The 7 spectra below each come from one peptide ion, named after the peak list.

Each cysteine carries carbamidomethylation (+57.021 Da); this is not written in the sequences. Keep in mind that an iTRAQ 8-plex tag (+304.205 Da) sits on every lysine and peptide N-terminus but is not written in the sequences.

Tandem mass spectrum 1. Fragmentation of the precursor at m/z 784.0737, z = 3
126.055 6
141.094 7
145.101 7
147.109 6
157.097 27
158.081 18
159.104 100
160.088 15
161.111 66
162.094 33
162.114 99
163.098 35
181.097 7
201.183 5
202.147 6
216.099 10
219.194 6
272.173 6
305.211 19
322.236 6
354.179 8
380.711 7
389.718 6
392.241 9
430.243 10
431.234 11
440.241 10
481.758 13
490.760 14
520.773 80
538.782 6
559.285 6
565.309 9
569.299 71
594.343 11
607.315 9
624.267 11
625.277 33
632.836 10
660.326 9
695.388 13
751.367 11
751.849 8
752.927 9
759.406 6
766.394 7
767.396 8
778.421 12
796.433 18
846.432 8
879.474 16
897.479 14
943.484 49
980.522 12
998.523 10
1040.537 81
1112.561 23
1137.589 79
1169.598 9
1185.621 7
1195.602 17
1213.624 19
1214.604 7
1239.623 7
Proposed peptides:
1. STTTTTTNTPPPSVTEGTPR (confidence 99%)
Molecular formula: C91[13C]7H164N27[15N]O38
Monoisotopic mass: 2349.1967 Da
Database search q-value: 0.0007
Order not fixed by the main ion series: G17-T18, P19-R20
Explained peaks: internal TN at 216.099 | y2 at 272.173 | cleaved tag at 305.211 | b1 at 392.241 | y4 at 430.243 | y10++ at 520.773 | y5 at 559.285 | y11++ at 569.299 | b3 at 594.343 | y6 at 660.326 | b4 at 695.388 | y7 at 759.406 | b5-H2O at 778.421 | b5 at 796.433 | y8 at 846.432 | b6-H2O at 879.474 | b6 at 897.479 | y9 at 943.484 | b7-H2O at 980.522 | b7 at 998.523 | y10 at 1040.537 | b8 at 1112.561 | y11 at 1137.589 | a9 at 1185.621 | b9-H2O at 1195.602 | b9 at 1213.624

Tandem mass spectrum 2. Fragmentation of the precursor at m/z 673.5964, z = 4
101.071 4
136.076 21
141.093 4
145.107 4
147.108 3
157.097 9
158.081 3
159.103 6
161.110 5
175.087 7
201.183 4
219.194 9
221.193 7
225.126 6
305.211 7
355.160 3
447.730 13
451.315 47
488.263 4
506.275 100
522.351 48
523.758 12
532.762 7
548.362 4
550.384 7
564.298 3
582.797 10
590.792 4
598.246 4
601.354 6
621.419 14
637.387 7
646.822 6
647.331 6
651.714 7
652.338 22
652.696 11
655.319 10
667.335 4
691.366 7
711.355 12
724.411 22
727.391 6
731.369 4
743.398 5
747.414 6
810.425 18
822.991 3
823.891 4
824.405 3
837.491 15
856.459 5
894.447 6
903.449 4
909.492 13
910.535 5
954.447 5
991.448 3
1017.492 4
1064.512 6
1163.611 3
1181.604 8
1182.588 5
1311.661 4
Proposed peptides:
1. SDGFVVQTGDPAGEADGYVAK (confidence 90%)
Molecular formula: C104[13C]14H183N29[15N]2O40
Monoisotopic mass: 2690.3649 Da
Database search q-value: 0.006
Order not fixed by the main ion series: S1-F4, Q7-D10, P11-Y18
Explained peaks: Imm-Q at 101.071 | Imm-Y at 136.076 | cleaved tag at 305.211 | internal PAGE at 355.160 | y1 at 451.315 | y2 at 522.351 | y3 at 621.419 | y11++ at 691.366 | b4 at 711.355 | b5 at 810.425 | b6 at 909.492

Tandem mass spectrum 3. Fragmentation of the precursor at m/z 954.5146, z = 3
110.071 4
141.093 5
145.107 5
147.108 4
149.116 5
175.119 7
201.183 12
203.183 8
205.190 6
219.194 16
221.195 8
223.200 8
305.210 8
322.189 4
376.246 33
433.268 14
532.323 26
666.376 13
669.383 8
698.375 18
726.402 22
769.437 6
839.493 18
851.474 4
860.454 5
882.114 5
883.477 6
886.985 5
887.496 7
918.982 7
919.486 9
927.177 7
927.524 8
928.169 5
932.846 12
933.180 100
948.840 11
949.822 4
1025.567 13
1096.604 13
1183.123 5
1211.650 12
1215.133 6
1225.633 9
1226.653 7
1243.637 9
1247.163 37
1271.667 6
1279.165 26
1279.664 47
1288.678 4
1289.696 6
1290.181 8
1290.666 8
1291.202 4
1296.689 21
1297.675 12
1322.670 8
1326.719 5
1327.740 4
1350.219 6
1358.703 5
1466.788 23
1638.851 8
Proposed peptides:
1. AGPM(+15.99)NKGDGIAEAWLGHPIFR (confidence 99%)
Molecular formula: C115[13C]14H201N35[15N]2O34S
Monoisotopic mass: 2860.5268 Da
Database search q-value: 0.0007
Order not fixed by the main ion series: P3-K6, G7-D8, G9-I10, P18-I19
Explained peaks: Imm-H at 110.071 | y1 at 175.119 | cleaved tag at 305.210 | y2 at 322.189 | b1 at 376.246 | b2 at 433.268 | y4 at 532.323 | y5 at 669.383 | b8++ at 698.375 | y6 at 726.402 | y7 at 839.493 | b12++ at 883.477 | b13++ at 918.982 | b13++ 13C at 919.486 | prec-CH4SO+++ at 933.180 | prec-NH3+++ at 948.840 | y8 at 1025.567 | y9 at 1096.604 | y20-CH4SO++ at 1211.650 | y19++ at 1215.133 | y10 at 1225.633 | y20++ at 1243.637 | y11-NH3 at 1279.664 | y11 at 1296.689 | y13 at 1466.788 | y15 at 1638.851

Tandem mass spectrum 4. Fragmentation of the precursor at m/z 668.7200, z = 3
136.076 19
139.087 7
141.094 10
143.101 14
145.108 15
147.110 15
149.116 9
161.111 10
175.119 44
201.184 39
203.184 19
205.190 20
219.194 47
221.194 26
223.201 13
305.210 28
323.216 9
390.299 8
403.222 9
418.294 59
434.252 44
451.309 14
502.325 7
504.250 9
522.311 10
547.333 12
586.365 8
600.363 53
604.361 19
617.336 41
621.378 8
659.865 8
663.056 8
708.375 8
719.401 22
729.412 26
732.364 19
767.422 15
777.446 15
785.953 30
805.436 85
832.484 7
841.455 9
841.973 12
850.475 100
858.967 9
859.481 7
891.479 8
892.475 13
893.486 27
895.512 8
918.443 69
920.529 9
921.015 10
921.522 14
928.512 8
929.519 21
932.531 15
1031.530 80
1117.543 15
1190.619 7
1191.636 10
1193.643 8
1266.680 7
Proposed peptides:
1. ELGYKPWAYLR (confidence 99%)
Molecular formula: C82[13C]14H146N22[15N]2O22
Monoisotopic mass: 2003.1454 Da
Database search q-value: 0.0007
Order not fixed by the main ion series: none
Explained peaks: Imm-Y at 136.076 | y1 at 175.119 | cleaved tag at 305.210 | y6++ at 403.222 | b1 at 434.252 | y4 at 522.311 | b2 at 547.333 | b5++ at 600.363 | b3 at 604.361 | prec-NH3+++ at 663.056 | y5 at 708.375 | y9++ at 729.412 | b4 at 767.422 | b8++ at 777.446 | y10++ at 785.953 | y6 at 805.436 | b9-NH3++ at 850.475 | b9++ at 858.967

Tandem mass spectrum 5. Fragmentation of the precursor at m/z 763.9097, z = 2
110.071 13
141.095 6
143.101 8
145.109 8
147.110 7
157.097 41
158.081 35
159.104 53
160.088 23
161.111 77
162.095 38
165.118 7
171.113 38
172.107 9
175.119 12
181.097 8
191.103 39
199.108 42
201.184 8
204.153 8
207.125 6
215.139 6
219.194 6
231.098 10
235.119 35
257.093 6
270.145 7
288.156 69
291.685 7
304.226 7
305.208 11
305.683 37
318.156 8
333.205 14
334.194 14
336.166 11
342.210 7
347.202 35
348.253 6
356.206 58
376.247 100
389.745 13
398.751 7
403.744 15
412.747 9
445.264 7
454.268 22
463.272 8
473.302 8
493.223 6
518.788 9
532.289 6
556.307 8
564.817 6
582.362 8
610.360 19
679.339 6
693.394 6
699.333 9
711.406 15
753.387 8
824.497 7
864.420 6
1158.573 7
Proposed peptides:
1. APHTITEGQPTA (confidence 99%)
Molecular formula: C59[13C]7H107N18[15N]O22
Monoisotopic mass: 1525.8043 Da
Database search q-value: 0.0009
Order not fixed by the main ion series: E7-G8, T11-A12
Explained peaks: Imm-H at 110.071 | y2 at 191.103 | y3-H2O at 270.145 | y3 at 288.156 | internal PHT-H2O at 318.156 | internal PHT at 336.166 | a1 at 348.253 | b1 at 376.247 | b6-H2O++ at 454.268 | b6++ at 463.272 | b2 at 473.302 | b7-H2O++ at 518.788 | b8++ at 556.307 | a3 at 582.362 | b3 at 610.360 | internal PHTITE at 679.339 | b4-H2O at 693.394 | b4 at 711.406 | b5 at 824.497

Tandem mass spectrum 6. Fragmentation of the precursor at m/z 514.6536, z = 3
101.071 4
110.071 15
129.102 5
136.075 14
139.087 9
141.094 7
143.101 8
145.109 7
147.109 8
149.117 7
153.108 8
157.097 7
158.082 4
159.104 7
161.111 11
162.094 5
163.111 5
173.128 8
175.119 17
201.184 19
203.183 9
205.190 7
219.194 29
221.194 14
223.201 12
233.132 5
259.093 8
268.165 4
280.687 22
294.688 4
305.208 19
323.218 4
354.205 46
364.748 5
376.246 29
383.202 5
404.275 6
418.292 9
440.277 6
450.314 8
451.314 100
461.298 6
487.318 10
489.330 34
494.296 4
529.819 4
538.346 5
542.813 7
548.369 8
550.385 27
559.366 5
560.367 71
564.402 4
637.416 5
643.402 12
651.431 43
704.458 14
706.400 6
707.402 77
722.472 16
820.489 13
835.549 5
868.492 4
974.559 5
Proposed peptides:
1. ALAM(+15.99)LATVK (confidence 99%)
Molecular formula: C55[13C]14H124N16[15N]2O18S
Monoisotopic mass: 1540.9472 Da
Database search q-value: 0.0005
Order not fixed by the main ion series: none
Explained peaks: cleaved tag at 305.208 | b1 at 376.246 | y1 at 451.314 | b2 at 489.330 | y2 at 550.385 | b3 at 560.367 | b4-CH4SO at 643.402 | y3 at 651.431 | y4-H2O at 704.458 | b4 at 707.402 | y4 at 722.472 | b5 at 820.489 | y5 at 835.549 | b7-H2O at 974.559

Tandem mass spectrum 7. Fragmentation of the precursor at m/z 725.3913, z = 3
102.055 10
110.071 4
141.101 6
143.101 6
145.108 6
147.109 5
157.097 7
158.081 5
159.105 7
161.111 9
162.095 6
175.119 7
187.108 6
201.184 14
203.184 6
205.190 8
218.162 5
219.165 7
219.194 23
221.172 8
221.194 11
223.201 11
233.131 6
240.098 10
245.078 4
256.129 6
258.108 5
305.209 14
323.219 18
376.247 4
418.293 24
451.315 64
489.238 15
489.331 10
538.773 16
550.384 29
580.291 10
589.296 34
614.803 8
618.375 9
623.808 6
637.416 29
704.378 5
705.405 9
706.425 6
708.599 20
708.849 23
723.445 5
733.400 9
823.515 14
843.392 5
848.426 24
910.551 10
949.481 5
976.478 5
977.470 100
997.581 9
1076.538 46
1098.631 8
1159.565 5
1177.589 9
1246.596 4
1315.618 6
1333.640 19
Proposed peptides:
1. LAEDDEVTSSVSSVK (confidence 99%)
Molecular formula: C78[13C]14H156N22[15N]2O35
Monoisotopic mass: 2173.1575 Da
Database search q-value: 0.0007
Order not fixed by the main ion series: V11-S12
Explained peaks: Imm-E at 102.055 | internal SV at 187.108 | internal ED at 245.078 | cleaved tag at 305.209 | b1 at 418.293 | y1 at 451.315 | b2 at 489.331 | y2 at 550.384 | b3 at 618.375 | y3 at 637.416 | a4 at 705.405 | b4 at 733.400 | y5 at 823.515 | b5 at 848.426 | y6 at 910.551 | b6 at 977.470 | y7 at 997.581 | b7 at 1076.538 | y8 at 1098.631 | b8-H2O at 1159.565 | b8 at 1177.589 | b9-H2O at 1246.596 | b10-H2O at 1333.640

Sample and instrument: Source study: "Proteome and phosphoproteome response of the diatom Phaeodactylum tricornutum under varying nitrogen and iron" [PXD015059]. The sample was obtained from Phaeodactylum tricornutum. Enzymatic digestion was performed using trypsin. Run on LTQ Orbitrap Velos.